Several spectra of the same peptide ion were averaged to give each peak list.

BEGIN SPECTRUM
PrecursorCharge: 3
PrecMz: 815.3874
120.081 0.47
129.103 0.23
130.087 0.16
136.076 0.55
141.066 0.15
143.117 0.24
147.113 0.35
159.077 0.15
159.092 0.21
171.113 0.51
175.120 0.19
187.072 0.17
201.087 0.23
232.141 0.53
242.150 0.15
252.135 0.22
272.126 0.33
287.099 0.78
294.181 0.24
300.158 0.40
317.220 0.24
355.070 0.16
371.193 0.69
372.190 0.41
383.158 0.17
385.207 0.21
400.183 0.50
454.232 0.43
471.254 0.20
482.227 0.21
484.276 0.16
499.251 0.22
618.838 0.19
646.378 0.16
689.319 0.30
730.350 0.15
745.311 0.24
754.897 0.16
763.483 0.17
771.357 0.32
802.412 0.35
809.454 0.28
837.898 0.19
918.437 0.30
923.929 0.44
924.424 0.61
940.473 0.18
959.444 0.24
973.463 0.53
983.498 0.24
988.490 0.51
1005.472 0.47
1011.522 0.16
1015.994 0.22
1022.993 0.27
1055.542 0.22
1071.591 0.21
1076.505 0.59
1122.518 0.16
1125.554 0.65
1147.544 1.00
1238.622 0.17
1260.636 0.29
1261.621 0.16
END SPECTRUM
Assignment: N(+0.98)GNLVVGDSEGYLHWINVEDGR 0.70 or NGN(+0.98)LVVGDSEGYLHWINVEDGR 0.25
Protein match: Outer membrane protein assembly factor BamB (bamB, P77774); Location: 334-355
Labelled peaks (top candidate): 136.076 (immonium Y), 159.092 (immonium W), 175.120 (y1), 232.141 (y2), 272.126 (internal-VGD), 287.099 (b3), 371.193 (internal-VVGD), 372.190 (a4), 383.158 (b4-NH3), 400.183 (b4), 471.254 (a5), 482.227 (b5-NH3), 499.251 (b5), 689.319 (y6), 802.412 (y7), 837.898 (y14 2+), 923.929 (y16 2+), 924.424 (y16 2+ M+1), 973.463 (y17 2+), 988.490 (y8), 1022.993 (y18 2+), 1125.554 (y9), 1238.622 (y10)

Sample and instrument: organism=Escherichia coli. Fragmentation mode: HCD.